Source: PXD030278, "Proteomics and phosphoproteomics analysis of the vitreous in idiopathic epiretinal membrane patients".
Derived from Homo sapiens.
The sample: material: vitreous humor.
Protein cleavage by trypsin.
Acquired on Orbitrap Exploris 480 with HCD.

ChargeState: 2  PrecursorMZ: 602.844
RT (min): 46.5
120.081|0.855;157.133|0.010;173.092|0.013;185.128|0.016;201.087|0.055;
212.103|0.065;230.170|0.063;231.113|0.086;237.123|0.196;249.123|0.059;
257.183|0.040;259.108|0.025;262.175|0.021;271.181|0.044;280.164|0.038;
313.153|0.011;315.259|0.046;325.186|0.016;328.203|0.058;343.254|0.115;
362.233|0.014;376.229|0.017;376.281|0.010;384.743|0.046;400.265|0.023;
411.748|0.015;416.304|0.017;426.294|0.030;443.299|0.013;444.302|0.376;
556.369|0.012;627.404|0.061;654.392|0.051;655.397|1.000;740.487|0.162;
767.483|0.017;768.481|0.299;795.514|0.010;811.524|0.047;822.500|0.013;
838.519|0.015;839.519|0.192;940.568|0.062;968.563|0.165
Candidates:
* (tmt)-ITPNLAEFA: 99%
Share of listed intensity explained: 86%
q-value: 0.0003
Species: Homo sapiens
Measured neutral mass: 1203.673 Da
Residues whose order the peaks leave open: P3-N4, F8-A9
Identified fragments: 237.12 y2, 343.25 b1, 444.30 b2, 655.40 b4, 768.48 b5, 839.52 b6, 968.56 b7, 426.29 b2-H2O, 822.50 b6-NH3, 315.26 a1, 416.30 a2, 627.40 a4, 740.49 a5, 811.52 a6, 940.57 a7, 157.13 LA-CO internal, 173.09 AE-CO internal, 185.13 LA internal, 201.09 AE internal, 212.10 PN internal, 313.15 TPN internal, 325.19 PNL internal, 120.08 F immonium, 230.17 cleaved tag